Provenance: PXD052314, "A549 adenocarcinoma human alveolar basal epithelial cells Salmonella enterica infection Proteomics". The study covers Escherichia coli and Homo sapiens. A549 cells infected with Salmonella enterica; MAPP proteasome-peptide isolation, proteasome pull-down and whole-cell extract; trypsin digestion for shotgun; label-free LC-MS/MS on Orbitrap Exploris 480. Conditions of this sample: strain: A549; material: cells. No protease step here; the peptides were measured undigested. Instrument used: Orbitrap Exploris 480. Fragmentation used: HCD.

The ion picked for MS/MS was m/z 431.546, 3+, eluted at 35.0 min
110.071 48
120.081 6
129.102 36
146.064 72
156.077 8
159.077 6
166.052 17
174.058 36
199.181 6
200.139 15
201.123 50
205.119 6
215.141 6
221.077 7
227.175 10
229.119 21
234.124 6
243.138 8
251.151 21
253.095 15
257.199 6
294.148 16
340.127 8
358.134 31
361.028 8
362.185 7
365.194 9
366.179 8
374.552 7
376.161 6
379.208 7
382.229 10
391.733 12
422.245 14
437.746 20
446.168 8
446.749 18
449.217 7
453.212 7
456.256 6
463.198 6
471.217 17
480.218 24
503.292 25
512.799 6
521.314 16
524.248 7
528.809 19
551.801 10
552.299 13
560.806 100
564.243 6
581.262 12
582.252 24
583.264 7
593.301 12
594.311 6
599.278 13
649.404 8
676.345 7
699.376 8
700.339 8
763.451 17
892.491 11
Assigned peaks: 110.071 = H immonium; 200.139 = a2; 221.077 = y2; 340.127 = y3-H2O; 358.134 = y3; 365.194 = b3; 366.179 = internal-IHD; 379.208 = internal-QIH; 453.212 = y4-H2O; 463.198 = b4-NH3; 471.217 = y4; 480.218 = b4; 524.248 = y9-H2O 2+; 581.262 = y5-H2O; 582.252 = y5-NH3; 593.301 = b5; 599.278 = y5; 676.345 = b6-H2O; 700.339 = y6
Match: NIHDLTQIHSD
Chance of being right: 99%
Matched intensity: 27% | Bond coverage: 7 of 10 | From protein: Proteasome activator complex subunit 3 (PSME3, P61289) | Protein's organism: Homo sapiens | Residues the ladder does not order: N1-H3, S10-D11